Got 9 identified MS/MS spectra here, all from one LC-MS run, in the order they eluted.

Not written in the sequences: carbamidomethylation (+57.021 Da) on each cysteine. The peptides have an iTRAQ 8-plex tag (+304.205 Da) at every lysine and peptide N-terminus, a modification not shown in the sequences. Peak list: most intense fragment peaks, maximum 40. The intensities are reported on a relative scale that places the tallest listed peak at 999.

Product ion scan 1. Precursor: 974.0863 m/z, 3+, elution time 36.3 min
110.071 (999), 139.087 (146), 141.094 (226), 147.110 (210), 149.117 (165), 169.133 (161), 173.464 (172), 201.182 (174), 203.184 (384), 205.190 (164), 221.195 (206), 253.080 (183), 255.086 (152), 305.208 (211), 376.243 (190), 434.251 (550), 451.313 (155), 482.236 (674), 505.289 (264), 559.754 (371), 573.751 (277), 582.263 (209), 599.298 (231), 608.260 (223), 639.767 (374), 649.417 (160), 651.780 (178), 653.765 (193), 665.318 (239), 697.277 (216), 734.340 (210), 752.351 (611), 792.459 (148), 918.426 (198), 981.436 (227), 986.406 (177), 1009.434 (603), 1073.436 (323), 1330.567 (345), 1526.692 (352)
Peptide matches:
1. EACSPCHCSPVGSLSTQCDSYGR picked at isotope +1	confident
Monoisotopic mass: 2918.2359 Da; Observed mass: 2919.237 Da (M+1 peak)
Fragment matches:
110.071 999 imm. H
139.087 146 ?
141.094 226 ?
147.110 210 ?
149.117 165 ?
169.133 161 ?
173.464 172 ?
201.182 174 ?
203.184 384 ?
205.190 164 ?
221.195 206 ?
253.080 183 ?
255.086 152 ?
305.208 211 ?
376.243 190 ?
434.251 550 b1
451.313 155 ?
482.236 674 y4
505.289 264 b2
559.754 371 ?
573.751 277 b7++
582.263 209 ?
599.298 231 ?
608.260 223 ?
639.767 374 ?
649.417 160 ?
651.780 178 ?
653.765 193 b8++
665.318 239 b3
697.277 216 b9++
734.340 210 b4-H2O
752.351 611 b4
792.459 148 ?
918.426 198 ?
981.436 227 a6
986.406 177 y8
1009.434 603 b6
1073.436 323 y9
1330.567 345 y12
1526.692 352 y14

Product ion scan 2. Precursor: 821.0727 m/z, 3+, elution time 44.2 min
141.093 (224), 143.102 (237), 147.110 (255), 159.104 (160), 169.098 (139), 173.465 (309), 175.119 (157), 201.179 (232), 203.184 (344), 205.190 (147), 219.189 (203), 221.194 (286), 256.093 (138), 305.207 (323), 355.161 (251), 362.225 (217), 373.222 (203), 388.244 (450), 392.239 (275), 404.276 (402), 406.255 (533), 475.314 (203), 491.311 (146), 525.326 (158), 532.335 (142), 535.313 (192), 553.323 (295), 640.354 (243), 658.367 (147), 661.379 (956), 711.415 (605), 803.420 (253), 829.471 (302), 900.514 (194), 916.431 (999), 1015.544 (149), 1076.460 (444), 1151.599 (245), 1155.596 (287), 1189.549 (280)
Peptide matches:
1. VAGEPAADGTVLCPSCQAPTR	confident
Monoisotopic mass: 2460.2044 Da; Observed mass: 2460.196 Da
Fragment matches:
141.093 224 ?
143.102 237 ?
147.110 255 ?
159.104 160 ?
169.098 139 internal PA
173.465 309 ?
175.119 157 y1
201.179 232 ?
203.184 344 ?
205.190 147 ?
219.189 203 ?
221.194 286 ?
256.093 138 ?
305.207 323 ?
355.161 251 internal AGEP
362.225 217 ?
373.222 203 y3
388.244 450 ?
392.239 275 ?
404.276 402 b1
406.255 533 ?
475.314 203 b2
491.311 146 ?
525.326 158 ?
532.335 142 b3
535.313 192 ?
553.323 295 ?
640.354 243 ?
658.367 147 ?
661.379 956 b4
711.415 605 ?
803.420 253 ?
829.471 302 b6
900.514 194 b7
916.431 999 y8
1015.544 149 b8
1076.460 444 y9
1151.599 245 ?
1155.596 287 b10-H2O
1189.549 280 y10

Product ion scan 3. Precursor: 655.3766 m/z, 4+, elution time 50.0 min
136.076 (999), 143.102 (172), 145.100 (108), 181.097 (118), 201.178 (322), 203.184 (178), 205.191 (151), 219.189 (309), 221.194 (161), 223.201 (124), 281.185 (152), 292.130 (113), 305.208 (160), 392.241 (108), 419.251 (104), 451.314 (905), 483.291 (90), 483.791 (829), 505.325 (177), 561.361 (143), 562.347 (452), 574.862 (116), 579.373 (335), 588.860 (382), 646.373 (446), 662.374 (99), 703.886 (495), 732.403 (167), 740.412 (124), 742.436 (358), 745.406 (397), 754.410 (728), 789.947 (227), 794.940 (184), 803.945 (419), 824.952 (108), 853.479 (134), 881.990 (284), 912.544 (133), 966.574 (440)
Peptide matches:
1. NKDPLN[+0.9840]DTVVGLYQK picked at isotope +1	fairly confident
Monoisotopic mass: 2616.4891 Da; Observed mass: 2617.477 Da (M+1 peak)
Fragment matches:
136.076 999 imm. Y
143.102 172 ?
145.100 108 ?
181.097 118 ?
201.178 322 ?
203.184 178 ?
205.191 151 ?
219.189 309 ?
221.194 161 ?
223.201 124 ?
281.185 152 ?
292.130 113 internal YQ
305.208 160 ?
392.241 108 ?
419.251 104 b1
451.314 905 y1
483.291 90 ?
483.791 829 b3++
505.325 177 ?
561.361 143 y2-H2O
562.347 452 y2-NH3
574.862 116 ?
579.373 335 y2
588.860 382 b5++
646.373 446 b6++
662.374 99 ?
703.886 495 b7++
732.403 167 ?
740.412 124 ?
742.436 358 y3
745.406 397 b8-H2O++
754.410 728 b8++
789.947 227 ?
794.940 184 b9-H2O++
803.945 419 b9++
824.952 108 ?
853.479 134 b10++
881.990 284 b11++
912.544 133 y5
966.574 440 b3

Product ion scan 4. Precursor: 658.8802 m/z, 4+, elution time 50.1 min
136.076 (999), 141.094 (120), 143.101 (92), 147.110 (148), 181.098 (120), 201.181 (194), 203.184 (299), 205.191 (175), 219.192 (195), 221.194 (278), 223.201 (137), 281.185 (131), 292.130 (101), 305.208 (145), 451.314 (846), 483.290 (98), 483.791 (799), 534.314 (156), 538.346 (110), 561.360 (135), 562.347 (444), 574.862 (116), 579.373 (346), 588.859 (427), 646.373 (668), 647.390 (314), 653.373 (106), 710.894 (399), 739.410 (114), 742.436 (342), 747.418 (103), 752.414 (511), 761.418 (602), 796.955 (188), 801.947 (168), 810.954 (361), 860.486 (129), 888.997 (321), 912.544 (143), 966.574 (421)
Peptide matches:
1. NKDPLN[+0.9840]ETVVGLYQK picked at isotope +1	fairly confident
Monoisotopic mass: 2630.5047 Da; Observed mass: 2631.492 Da (M+1 peak)
Fragment matches:
136.076 999 imm. Y
141.094 120 ?
143.101 92 ?
147.110 148 ?
181.098 120 ?
201.181 194 ?
203.184 299 ?
205.191 175 ?
219.192 195 ?
221.194 278 ?
223.201 137 ?
281.185 131 ?
292.130 101 internal YQ
305.208 145 ?
451.314 846 y1
483.290 98 ?
483.791 799 b3++
534.314 156 ?
538.346 110 ?
561.360 135 y2-H2O
562.347 444 y2-NH3
574.862 116 ?
579.373 346 y2
588.859 427 b5++
646.373 668 b6++
647.390 314 ?
653.373 106 ?
710.894 399 b7++
739.410 114 ?
742.436 342 y3
747.418 103 ?
752.414 511 b8-H2O++
761.418 602 b8++
796.955 188 ?
801.947 168 b9-H2O++
810.954 361 b9++
860.486 129 b10++
888.997 321 b11++
912.544 143 y5
966.574 421 b3

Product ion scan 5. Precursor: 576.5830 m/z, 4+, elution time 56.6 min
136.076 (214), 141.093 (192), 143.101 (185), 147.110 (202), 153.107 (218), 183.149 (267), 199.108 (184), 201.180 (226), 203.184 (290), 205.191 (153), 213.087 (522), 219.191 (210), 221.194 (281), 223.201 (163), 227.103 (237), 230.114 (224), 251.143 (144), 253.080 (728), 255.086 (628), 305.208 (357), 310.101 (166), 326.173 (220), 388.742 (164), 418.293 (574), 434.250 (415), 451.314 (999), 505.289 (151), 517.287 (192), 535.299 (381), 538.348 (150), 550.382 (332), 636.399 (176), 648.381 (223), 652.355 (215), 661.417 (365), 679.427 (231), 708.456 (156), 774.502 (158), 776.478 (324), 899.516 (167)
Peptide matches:
1. ETIGQGTPIPDLPEVK picked at isotope +1	fairly confident
Monoisotopic mass: 2301.3041 Da; Observed mass: 2302.303 Da (M+1 peak)
Fragment matches:
136.076 214 ?
141.093 192 ?
143.101 185 ?
147.110 202 ?
153.107 218 ?
183.149 267 ?
199.108 184 ?
201.180 226 ?
203.184 290 ?
205.191 153 ?
213.087 522 ?
219.191 210 ?
221.194 281 ?
223.201 163 ?
227.103 237 ?
230.114 224 ?
251.143 144 ?
253.080 728 ?
255.086 628 ?
305.208 357 tag ion
310.101 166 ?
326.173 220 ?
388.742 164 y4++
418.293 574 ?
434.250 415 b1
451.314 999 y1
505.289 151 ?
517.287 192 b2-H2O
535.299 381 b2
538.348 150 ?
550.382 332 y2
636.399 176 ?
648.381 223 b3
652.355 215 ?
661.417 365 y3-H2O
679.427 231 y3
708.456 156 ?
774.502 158 ?
776.478 324 y4
899.516 167 ?

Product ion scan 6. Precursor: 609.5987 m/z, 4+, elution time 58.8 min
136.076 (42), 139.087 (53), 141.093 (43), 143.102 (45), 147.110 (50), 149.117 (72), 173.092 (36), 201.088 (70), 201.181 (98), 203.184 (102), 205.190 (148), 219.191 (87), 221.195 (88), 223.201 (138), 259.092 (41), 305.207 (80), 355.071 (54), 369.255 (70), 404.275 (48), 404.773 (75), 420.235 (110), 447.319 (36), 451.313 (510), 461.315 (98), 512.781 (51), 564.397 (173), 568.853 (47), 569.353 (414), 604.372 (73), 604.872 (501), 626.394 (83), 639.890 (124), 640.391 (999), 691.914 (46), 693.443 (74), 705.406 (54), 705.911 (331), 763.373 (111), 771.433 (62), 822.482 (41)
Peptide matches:
1. KAITDAAMMAEELK picked at isotope +1	confident
Monoisotopic mass: 2433.3739 Da; Observed mass: 2434.366 Da (M+1 peak)
Fragment matches:
136.076 42 ?
139.087 53 ?
141.093 43 ?
143.102 45 ?
147.110 50 ?
149.117 72 ?
173.092 36 ?
201.088 70 ?
201.181 98 ?
203.184 102 ?
205.190 148 ?
219.191 87 ?
221.195 88 ?
223.201 138 ?
259.092 41 internal EE
305.207 80 tag ion
355.071 54 ?
369.255 70 b1++
404.275 48 ?
404.773 75 b2++
420.235 110 ?
447.319 36 ?
451.313 510 y1
461.315 98 b3++
512.781 51 y6++
564.397 173 y2
568.853 47 ?
569.353 414 b5++
604.372 73 ?
604.872 501 b6++
626.394 83 ?
639.890 124 ?
640.391 999 b7++
691.914 46 ?
693.443 74 y3
705.406 54 ?
705.911 331 b8++
763.373 111 ?
771.433 62 b9++
822.482 41 y4

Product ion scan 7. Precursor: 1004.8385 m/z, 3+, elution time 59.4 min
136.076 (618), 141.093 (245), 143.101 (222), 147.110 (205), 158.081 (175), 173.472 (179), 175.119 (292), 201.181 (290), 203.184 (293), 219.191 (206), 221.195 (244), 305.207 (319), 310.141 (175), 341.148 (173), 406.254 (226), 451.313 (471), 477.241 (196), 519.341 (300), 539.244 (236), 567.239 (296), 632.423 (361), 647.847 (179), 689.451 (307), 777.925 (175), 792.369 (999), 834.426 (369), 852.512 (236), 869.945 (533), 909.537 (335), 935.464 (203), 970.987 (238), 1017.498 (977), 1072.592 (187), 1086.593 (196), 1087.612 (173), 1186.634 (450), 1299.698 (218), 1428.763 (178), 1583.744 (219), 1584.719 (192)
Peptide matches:
1. TLLGYGYNIEPPDQEPSQVESQSR picked at isotope +1	confident
Monoisotopic mass: 3010.4827 Da; Observed mass: 3011.494 Da (M+1 peak)
Fragment matches:
136.076 618 imm. Y
141.093 245 ?
143.101 222 ?
147.110 205 ?
158.081 175 ?
173.472 179 ?
175.119 292 y1
201.181 290 ?
203.184 293 ?
219.191 206 ?
221.195 244 ?
305.207 319 ?
310.141 175 internal PPD
341.148 173 ?
406.254 226 b1
451.313 471 ?
477.241 196 y4
519.341 300 b2
539.244 236 ?
567.239 296 internal PPDQE
632.423 361 b3
647.847 179 ?
689.451 307 b4
777.925 175 ?
792.369 999 y14++
834.426 369 ?
852.512 236 b5
869.945 533 ?
909.537 335 b6
935.464 203 ?
970.987 238 ?
1017.498 977 y9
1072.592 187 b7
1086.593 196 ?
1087.612 173 ?
1186.634 450 b8
1299.698 218 ?
1428.763 178 b10
1583.744 219 y14
1584.719 192 ?

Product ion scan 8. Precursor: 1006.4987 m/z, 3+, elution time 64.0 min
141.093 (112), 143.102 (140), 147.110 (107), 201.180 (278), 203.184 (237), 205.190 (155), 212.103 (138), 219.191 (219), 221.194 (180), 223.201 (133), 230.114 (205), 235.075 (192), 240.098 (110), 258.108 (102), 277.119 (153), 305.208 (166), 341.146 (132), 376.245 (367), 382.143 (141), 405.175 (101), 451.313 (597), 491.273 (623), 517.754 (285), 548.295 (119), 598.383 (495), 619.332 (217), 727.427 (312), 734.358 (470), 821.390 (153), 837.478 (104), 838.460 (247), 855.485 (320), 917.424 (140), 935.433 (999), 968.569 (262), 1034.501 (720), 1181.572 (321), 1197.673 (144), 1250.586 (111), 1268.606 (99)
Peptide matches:
1. ADGAN[+0.9840]SNVFSM[+15.9949]FEQTQIQEFK picked at isotope +1	fairly confident
Monoisotopic mass: 3015.4745 Da; Protein's organism: Sus scrofa; Observed mass: 3016.474 Da (M+1 peak)
Fragment matches:
141.093 112 ?
143.102 140 ?
147.110 107 ?
201.180 278 ?
203.184 237 ?
205.190 155 ?
212.103 138 internal QT-H2O
219.191 219 ?
221.194 180 ?
223.201 133 ?
230.114 205 internal QT
235.075 192 internal SM[+15.9949]
240.098 110 internal EQ-H2O
258.108 102 internal EQ
277.119 153 internal FE
305.208 166 ?
341.146 132 ?
376.245 367 b1
382.143 141 internal FSM[+15.9949]
405.175 101 internal FEQ
451.313 597 y1
491.273 623 b2
517.754 285 ?
548.295 119 b3
598.383 495 y2
619.332 217 b4
727.427 312 y3
734.358 470 b5
821.390 153 b6
837.478 104 y4-H2O
838.460 247 y4-NH3
855.485 320 y4
917.424 140 b7-H2O
935.433 999 b7
968.569 262 y5
1034.501 720 b8
1181.572 321 b9
1197.673 144 y7
1250.586 111 b10-H2O
1268.606 99 b10

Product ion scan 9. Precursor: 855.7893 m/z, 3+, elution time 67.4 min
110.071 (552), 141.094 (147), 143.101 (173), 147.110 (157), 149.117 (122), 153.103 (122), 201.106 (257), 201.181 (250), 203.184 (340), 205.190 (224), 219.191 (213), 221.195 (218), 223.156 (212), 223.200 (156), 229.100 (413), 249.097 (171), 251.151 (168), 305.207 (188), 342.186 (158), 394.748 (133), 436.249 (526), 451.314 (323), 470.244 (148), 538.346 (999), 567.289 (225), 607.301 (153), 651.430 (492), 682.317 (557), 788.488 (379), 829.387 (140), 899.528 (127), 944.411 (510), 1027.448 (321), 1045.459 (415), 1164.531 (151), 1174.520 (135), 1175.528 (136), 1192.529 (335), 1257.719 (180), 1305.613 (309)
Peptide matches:
1. MMDFDTFLPMLQHISK picked at isotope +3	confident
Monoisotopic mass: 2561.3306 Da; Observed mass: 2564.346 Da (M+3 peak)
Fragment matches:
110.071 552 imm. H
141.094 147 ?
143.101 173 ?
147.110 157 ?
149.117 122 ?
153.103 122 ?
201.106 257 internal PM-CO
201.181 250 ?
203.184 340 ?
205.190 224 ?
219.191 213 ?
221.195 218 ?
223.156 212 internal HI-CO
223.200 156 ?
229.100 413 internal PM
249.097 171 ?
251.151 168 internal HI
305.207 188 ?
342.186 158 ?
394.748 133 y4++
436.249 526 b1
451.314 323 y1
470.244 148 internal PMLQ
538.346 999 y2
567.289 225 b2
607.301 153 internal PMLQH
651.430 492 y3
682.317 557 b3
788.488 379 y4
829.387 140 b4
899.528 127 y5-NH3
944.411 510 b5
1027.448 321 b6-H2O
1045.459 415 b6
1164.531 151 a7
1174.520 135 b7-H2O
1175.528 136 b7-H2O M+1
1192.529 335 b7
1257.719 180 y8
1305.613 309 b8

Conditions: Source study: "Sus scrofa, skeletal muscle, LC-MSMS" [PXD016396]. This one is from Sus scrofa domesticus. The proteins had been digested by trypsin. Fragmentation: HCD; instrument: Orbitrap Fusion.